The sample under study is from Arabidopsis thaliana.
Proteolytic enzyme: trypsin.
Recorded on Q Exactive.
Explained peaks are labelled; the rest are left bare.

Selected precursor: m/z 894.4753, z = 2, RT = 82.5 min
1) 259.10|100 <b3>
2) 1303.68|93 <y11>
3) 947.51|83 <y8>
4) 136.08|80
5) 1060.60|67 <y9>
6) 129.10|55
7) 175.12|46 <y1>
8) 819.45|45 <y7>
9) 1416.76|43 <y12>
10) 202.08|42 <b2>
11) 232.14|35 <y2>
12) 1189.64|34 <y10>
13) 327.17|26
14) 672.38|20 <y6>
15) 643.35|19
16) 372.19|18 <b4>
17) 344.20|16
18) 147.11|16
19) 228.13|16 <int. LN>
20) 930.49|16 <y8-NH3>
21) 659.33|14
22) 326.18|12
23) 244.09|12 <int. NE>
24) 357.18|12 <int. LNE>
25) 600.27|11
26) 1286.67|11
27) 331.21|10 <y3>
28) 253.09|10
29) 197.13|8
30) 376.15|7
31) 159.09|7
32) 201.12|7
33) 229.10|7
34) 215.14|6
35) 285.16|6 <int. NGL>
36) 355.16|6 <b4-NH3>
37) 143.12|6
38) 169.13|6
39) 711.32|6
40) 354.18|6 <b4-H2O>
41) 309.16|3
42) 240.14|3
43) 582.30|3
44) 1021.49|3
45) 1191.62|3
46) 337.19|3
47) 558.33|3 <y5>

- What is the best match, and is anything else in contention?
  {"SNGLLNEIQFNNLVGR": "99%"}

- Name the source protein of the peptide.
  Tetratricopeptide repeat (TPR)-like superfamily protein (TRAPPC12, O65669), residues 302 to 317 (shared; other genes: 5).

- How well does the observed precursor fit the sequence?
  +1.9 ppm, based on a calculated m/z of 894.4736.

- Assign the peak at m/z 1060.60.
  m/z 1060.60: y9, the last 9 residues (IQFNNLVGR), charge 1+.

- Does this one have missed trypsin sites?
  No missed cleavages.